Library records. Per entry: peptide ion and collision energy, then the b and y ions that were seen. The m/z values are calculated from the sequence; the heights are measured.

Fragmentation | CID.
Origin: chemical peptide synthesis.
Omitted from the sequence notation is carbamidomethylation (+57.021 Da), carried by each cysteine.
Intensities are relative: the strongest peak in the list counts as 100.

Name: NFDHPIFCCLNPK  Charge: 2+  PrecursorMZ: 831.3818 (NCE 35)
244.166	5	y2
262.119	1	b2
358.208	4	y3
377.146	1	b3
469.715	3	y7++
471.293	2	y4
514.204	23	b4
574.783	4	y9++
596.239	3	b9++
611.257	2	b5
631.323	6	y5
643.313	30	y10++
652.781	2	b10++
700.826	16	y11++
709.803	2	b11++
724.341	9	b6
758.329	5	b12++
774.360	10	y12++
791.354	18	y6
871.410	4	b7
938.422	12	y7
1031.440	4	b8
1051.506	8	y8
1148.559	100	y9
1191.471	4	b9
1285.618	4	y10
1304.555	7	b10
1400.645	4	y11
1418.598	35	b11

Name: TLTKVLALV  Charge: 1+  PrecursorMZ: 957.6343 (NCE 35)
444.282	2	b4
543.350	7	b5
642.455	2	y6
656.434	16	b6
727.471	29	b7
743.503	3	y7
840.555	100	b8

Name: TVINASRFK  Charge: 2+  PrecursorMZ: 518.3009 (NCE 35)
201.123	21	b2
269.161	4	y4++
294.181	5	y2
314.207	4	b3
361.701	7	y6++
371.714	1	b7++
418.243	100	y7++
428.250	3	b4
445.248	2	b8++
450.282	3	y3
467.777	7	y8++
499.287	8	b5
537.314	16	y4
586.320	1	b6
608.352	25	y5
722.394	42	y6
742.421	7	b7
835.478	40	y7
889.489	9	b8

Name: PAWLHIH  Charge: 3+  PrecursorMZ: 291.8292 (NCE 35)
156.077	13	y1
169.097	4	b2
203.614	28	y3++
260.156	6	y4++
269.161	32	y2
303.163	13	b5++
353.195	50	y5++
355.176	10	b3
359.705	9	b6++
388.714	100	y6++
406.220	21	y3
468.261	6	b4
519.304	21	y4
605.319	1	b5

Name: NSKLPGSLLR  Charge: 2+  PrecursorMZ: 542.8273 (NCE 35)
175.119	4	y1
202.082	1	b2
288.203	1	y2
321.700	2	y6++
330.177	9	b3
399.229	2	b8++
401.287	1	y3
442.290	14	y8++
443.261	37	b4
455.771	1	b9++
485.806	8	y9++
488.319	1	y4
642.393	100	y6
684.367	1	b7
755.477	28	y7
797.452	2	b8
883.572	3	y8
910.536	2	b9